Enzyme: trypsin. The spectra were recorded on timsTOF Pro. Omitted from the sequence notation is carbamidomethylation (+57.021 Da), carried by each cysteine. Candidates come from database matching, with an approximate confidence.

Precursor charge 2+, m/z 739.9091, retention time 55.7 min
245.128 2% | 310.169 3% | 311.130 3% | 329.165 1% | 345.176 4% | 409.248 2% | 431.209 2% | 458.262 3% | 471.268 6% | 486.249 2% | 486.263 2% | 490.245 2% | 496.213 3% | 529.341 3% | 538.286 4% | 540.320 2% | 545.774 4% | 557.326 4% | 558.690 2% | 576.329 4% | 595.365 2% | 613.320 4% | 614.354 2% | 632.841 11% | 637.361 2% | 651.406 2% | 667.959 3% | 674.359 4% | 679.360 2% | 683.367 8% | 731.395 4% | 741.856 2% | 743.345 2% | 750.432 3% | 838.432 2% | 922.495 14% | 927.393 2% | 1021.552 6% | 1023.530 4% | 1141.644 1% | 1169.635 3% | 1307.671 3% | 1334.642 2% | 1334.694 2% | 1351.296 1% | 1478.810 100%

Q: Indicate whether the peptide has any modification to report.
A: None.

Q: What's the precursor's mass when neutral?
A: 1477.804 Da, i.e. (m/z − 1.00728) × 2.

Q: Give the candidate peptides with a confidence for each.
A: LTDKVGDLVEVYK - firm

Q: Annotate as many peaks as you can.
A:
345.176: int TDK
409.248: y3
458.262: b4
471.268: b9(2+)
538.286: y4
557.326: b5
576.329: b11-18(2+)
614.354: b6
632.841: y11(2+)
637.361: y5
674.359: y12-18(2+)
683.367: y12(2+)
731.395: precursor-17(2+)
750.432: y6
922.495: y8
1021.552: y9
1141.644: a11
1169.635: b11
1478.810: precursor

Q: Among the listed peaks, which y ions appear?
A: y3, y4, y5, y6, y8, y9, y11 and y12.

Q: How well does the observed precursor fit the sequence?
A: The deviation from the calculated m/z of 739.9087 is +0.6 ppm.

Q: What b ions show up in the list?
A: b4, b5, b6, b9 and b11.